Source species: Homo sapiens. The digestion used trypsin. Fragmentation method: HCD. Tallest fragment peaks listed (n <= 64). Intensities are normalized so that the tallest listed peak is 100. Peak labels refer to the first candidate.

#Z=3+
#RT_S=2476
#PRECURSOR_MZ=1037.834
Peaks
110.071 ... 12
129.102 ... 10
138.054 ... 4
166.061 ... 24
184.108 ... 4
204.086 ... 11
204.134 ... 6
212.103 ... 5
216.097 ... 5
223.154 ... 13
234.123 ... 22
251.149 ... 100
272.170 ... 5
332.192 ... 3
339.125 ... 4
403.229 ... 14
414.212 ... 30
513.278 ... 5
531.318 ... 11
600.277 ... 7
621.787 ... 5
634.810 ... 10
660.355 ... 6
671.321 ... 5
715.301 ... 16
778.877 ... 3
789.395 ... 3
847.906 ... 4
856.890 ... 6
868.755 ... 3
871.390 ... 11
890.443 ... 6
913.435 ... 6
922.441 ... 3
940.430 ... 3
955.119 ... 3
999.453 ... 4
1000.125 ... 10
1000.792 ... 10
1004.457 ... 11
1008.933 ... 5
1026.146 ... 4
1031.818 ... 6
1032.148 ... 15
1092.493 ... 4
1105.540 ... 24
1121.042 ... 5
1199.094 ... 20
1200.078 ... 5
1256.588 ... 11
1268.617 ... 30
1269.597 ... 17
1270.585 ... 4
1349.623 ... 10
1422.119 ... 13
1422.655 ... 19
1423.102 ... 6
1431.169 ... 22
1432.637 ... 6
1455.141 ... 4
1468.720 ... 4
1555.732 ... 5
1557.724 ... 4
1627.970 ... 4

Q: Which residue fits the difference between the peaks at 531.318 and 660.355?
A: Measured gap 129.037 versus residue mass 129.043: a match to glutamate (E).

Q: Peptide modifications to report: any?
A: Yes, the following: deamidation on N6.

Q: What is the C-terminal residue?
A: Lysine, i.e. K.

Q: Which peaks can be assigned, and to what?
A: 204.13 y2 +GK, 332.19 y3 +Q, 403.23 y4 +A, 531.32 y5 +K, 660.36 y6 +E, 789.40 y7 +E, 890.44 y8 +T, 1105.54 y10 +SQ, 1268.62 y11 +Y, 634.81 y11^2+, 1468.72 y13 +SI, 1555.73 y14 +S, 1121.04 y20^2+, 1199.09 y22^2+ +GV, 1256.59 y23^2+ +N[Deamidated], 1349.62 y25^2+ +GE, 1431.17 y26^2+ +Y, 251.15 b2 +LH, 414.21 b3 +Y, 600.28 b5 +GE, 715.30 b6 +N[Deamidated], 871.39 b8 +GV, 999.45 b9 +Q, 621.79 b11^2+ +KD, 671.32 b12^2+ +V, 778.88 b14^2+ +SQ, 922.44 b17^2+ +SSI, 129.10 y1-H2O, 1422.66 y26-NH3^2+, 856.89 b16-H2O^2+, 913.44 b17-H2O^2+, 223.15 a2, 1031.82 precursor-H2O^3+, 1032.15 precursor-NH3^3+, 216.10 int(SQ), 110.07 Imm-H

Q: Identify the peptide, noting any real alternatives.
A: LHYGEN[Deamidated]GVQKDVSQSSIYSQTEEKAQGK (0.99)